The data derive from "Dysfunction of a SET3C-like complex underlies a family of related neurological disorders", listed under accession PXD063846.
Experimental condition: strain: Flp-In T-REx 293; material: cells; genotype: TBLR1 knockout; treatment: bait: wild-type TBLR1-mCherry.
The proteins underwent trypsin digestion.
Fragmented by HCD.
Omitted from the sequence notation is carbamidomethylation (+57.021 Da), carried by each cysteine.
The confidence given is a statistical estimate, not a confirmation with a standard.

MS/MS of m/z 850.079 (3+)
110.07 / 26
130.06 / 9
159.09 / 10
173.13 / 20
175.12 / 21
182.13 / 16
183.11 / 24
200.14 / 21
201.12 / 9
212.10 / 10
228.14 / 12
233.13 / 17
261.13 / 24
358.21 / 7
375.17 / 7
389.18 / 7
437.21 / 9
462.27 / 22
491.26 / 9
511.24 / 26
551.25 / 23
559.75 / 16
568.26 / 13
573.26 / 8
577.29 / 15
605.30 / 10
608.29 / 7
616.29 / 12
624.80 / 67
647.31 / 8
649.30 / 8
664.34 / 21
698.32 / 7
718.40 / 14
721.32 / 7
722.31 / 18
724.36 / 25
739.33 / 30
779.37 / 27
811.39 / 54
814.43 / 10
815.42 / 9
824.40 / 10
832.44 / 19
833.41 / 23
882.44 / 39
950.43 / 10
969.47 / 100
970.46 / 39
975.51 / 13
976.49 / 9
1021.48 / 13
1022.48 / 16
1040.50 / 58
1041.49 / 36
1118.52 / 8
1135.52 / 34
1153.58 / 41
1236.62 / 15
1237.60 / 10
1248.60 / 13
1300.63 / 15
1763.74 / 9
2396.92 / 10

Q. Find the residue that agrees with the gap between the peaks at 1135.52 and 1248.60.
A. With a residue mass of 113.08, leucine or isoleucine (L/I) matches the gap of 113.08.

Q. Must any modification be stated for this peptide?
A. The answer is yes: oxidation on M14.

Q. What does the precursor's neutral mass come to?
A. Applying (m/z − 1.00728) × 3 yields 2547.215 Da.

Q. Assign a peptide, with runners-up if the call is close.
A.
1. PTGPGTNNPNANLM(+15.99)LASASFDSTVR [secure]

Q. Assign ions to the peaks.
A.
int. TV-CO 173.13
y1 175.12
int. TV-H2O 183.11
int. TV 201.12
int. NP 212.10
a3 228.14
int. LM(+15.99)-CO 233.13
int. LM(+15.99) 261.13
y3-NH3 358.21
y4 462.27
b6 511.24
y5 577.29
b8-H2O 721.32
b8-NH3 722.31
y6 724.36
b8 739.33
y7 811.39
y8 882.44
b10 950.43
y9 969.47
b11 1021.48
y10-H2O 1022.48
y10 1040.50
b12 1135.52
y11 1153.58
y12-CH4SO 1236.62
b13 1248.60
y12 1300.63